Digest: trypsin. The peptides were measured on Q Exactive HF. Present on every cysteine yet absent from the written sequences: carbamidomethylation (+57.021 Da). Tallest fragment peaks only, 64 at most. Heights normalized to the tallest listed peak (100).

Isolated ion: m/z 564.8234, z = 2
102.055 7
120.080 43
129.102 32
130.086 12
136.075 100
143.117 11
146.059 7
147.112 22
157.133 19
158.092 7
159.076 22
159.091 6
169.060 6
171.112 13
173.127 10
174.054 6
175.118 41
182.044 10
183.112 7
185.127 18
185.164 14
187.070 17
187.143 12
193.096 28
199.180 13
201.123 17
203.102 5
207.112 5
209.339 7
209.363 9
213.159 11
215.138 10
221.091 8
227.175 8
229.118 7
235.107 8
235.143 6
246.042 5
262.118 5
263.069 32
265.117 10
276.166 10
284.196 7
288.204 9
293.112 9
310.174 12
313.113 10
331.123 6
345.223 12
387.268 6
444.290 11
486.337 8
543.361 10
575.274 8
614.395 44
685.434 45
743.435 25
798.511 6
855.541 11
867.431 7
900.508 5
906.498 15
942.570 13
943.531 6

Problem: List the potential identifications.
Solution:
* DASGIAQVVIR (confident)

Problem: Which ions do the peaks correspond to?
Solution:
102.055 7 ?
120.080 43 ?
129.102 32 ?
130.086 12 ?
136.075 100 ?
143.117 11 ?
146.059 7 ?
147.112 22 ?
157.133 19 ?
158.092 7 y1-NH3+
159.076 22 a2+
159.091 6 ?
169.060 6 b2-H2O+
171.112 13 ?
173.127 10 ?
174.054 6 ?
175.118 41 y1+
182.044 10 ?
183.112 7 ?
185.127 18 ?
185.164 14 ?
187.070 17 b2+
187.143 12 ?
193.096 28 ?
199.180 13 ?
201.123 17 ?
203.102 5 ?
207.112 5 ?
209.339 7 ?
209.363 9 ?
213.159 11 ?
215.138 10 ?
221.091 8 ?
227.175 8 ?
229.118 7 ?
235.107 8 ?
235.143 6 ?
246.042 5 ?
262.118 5 ?
263.069 32 ?
265.117 10 ?
276.166 10 ?
284.196 7 ?
288.204 9 y2+
293.112 9 ?
310.174 12 ?
313.113 10 b4-H2O+
331.123 6 b4+
345.223 12 ?
387.268 6 y3+
444.290 11 ?
486.337 8 y4+
543.361 10 ?
575.274 8 ?
614.395 44 y5+
685.434 45 y6+
743.435 25 ?
798.511 6 y7+
855.541 11 y8+
867.431 7 ?
900.508 5 ?
906.498 15 ?
942.570 13 y9+
943.531 6 ?

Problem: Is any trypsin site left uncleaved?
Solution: It has none.

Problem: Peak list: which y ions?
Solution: y1, y2, y3, y4, y5, y6, y7, y8 and y9.

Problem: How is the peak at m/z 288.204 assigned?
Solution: m/z 288.204 is identified as y2+, representing the last 2 residues (IR), charge 1+.